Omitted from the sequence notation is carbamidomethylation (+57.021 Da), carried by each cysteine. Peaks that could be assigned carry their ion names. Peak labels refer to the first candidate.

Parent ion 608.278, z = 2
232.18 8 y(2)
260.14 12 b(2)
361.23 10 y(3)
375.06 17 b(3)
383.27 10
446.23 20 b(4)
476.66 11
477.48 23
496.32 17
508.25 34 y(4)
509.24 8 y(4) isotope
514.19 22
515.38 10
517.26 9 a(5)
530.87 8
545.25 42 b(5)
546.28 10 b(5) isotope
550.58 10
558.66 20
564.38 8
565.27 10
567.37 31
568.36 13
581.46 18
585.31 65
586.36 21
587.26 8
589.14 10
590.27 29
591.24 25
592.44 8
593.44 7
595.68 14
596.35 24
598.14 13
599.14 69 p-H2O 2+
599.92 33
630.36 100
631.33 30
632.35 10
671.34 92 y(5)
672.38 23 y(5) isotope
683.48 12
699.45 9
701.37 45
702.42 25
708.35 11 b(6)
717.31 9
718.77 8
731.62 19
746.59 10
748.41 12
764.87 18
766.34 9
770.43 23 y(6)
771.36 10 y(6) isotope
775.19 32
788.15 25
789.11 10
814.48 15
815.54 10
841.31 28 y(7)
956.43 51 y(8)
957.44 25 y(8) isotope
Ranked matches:
  VCDAVYFEGR (99%)
Molecular formula: C53H78N14O17S
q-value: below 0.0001
Measured neutral mass: 1214.541 Da
Stretches of unproven order: V1-C2, G9-R10

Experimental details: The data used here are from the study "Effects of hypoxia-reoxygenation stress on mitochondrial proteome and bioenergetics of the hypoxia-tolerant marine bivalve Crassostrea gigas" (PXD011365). Species sampled: Magallana gigas. Recorded for this sample: material: gill mitochondria; extract: phosphoprotein-enriched mitochondrial proteins. Protease: trypsin. Fragments were measured at unit resolution, so match them within 0.5 m/z.